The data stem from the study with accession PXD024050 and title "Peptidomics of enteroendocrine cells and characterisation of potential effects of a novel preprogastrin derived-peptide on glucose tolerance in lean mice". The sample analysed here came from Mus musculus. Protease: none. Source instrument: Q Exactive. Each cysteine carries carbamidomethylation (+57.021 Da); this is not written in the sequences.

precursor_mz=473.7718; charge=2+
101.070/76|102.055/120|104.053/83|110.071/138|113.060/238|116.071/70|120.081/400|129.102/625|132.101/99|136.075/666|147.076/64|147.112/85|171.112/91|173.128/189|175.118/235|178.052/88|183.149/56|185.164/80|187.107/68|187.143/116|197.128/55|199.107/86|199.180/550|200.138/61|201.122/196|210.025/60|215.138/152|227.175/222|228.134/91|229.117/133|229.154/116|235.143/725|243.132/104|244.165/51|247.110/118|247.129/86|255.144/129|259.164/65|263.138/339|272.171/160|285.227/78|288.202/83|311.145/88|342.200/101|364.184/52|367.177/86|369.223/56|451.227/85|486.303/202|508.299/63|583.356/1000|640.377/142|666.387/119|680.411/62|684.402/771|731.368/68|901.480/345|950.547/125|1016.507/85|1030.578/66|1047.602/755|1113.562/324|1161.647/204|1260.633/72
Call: YVTPTIPR (98%)
Formula: C44H71N11O12; Calculated monoisotopic mass: 945.5284 Da; Share of listed intensity explained: 36%; Backbone bonds with an ion: 5 of 7; Organism: Mus musculus; Neutral mass: 945.529 Da; Order not shown by the fragments: Y1-V2, T5-I6
Fragment assignments:
101.070/76 "?"|102.055/120 "?"|104.053/83 "?"|110.071/138 "?"|113.060/238 "?"|116.071/70 "?"|120.081/400 "?"|129.102/625 "?"|132.101/99 "?"|136.075/666 "imm. Y"|147.076/64 "?"|147.112/85 "?"|171.112/91 "?"|173.128/189 "?"|175.118/235 "y_1"|178.052/88 "?"|183.149/56 "?"|185.164/80 "?"|187.107/68 "?"|187.143/116 "?"|197.128/55 "?"|199.107/86 "?"|199.180/550 "?"|200.138/61 "?"|201.122/196 "?"|210.025/60 "?"|215.138/152 "?"|227.175/222 "?"|228.134/91 "?"|229.117/133 "?"|229.154/116 "?"|235.143/725 "a_2"|243.132/104 "?"|244.165/51 "?"|247.110/118 "?"|247.129/86 "?"|255.144/129 "y_2-NH3"|259.164/65 "?"|263.138/339 "b_2"|272.171/160 "y_2"|285.227/78 "?"|288.202/83 "?"|311.145/88 "?"|342.200/101 "?"|364.184/52 "b_3"|367.177/86 "?"|369.223/56 "?"|451.227/85 "?"|486.303/202 "y_4"|508.299/63 "?"|583.356/1000 "y_5"|640.377/142 "?"|666.387/119 "y_6-H2O"|680.411/62 "?"|684.402/771 "y_6"|731.368/68 "?"|901.480/345 "?"|950.547/125 "?"|1016.507/85 "?"|1030.578/66 "?"|1047.602/755 "?"|1113.562/324 "?"|1161.647/204 "?"|1260.633/72 "?"